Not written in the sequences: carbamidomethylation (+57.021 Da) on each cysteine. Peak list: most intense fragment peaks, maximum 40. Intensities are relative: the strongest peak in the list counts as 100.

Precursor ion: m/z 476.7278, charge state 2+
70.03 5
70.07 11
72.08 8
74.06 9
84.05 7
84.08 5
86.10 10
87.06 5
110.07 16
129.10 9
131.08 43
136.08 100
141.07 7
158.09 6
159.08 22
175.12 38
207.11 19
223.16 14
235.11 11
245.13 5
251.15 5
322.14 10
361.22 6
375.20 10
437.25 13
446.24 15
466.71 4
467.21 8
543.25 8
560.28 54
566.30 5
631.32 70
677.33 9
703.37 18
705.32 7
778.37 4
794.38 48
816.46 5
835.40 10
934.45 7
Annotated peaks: y1 (175.12), y3 (375.20), y4 (446.24), y5 (560.28), y6 (631.32), y7 (794.38), b2 (159.08), b3 (322.14), y1-NH3 (158.09), y5-NH3 (543.25), b2-H2O (141.07), a2 (131.08), int. AY-CO (207.11), int. AY (235.11), imm E-H2O (84.05), imm N (87.06), imm Y (136.08)
Match: SAYANAAER [0.99]
Modifications: none
Formula: C39H61N13O15
Calculated mass: 951.4410 Da
Intensity explained: 71%
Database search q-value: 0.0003
Neutral mass: 951.441 Da

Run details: The sample material stems from Enterobacter cloacae. The protease here was trypsin. Spectra were acquired on Q Exactive Plus. Note that fragments of known charge are reported as if singly charged.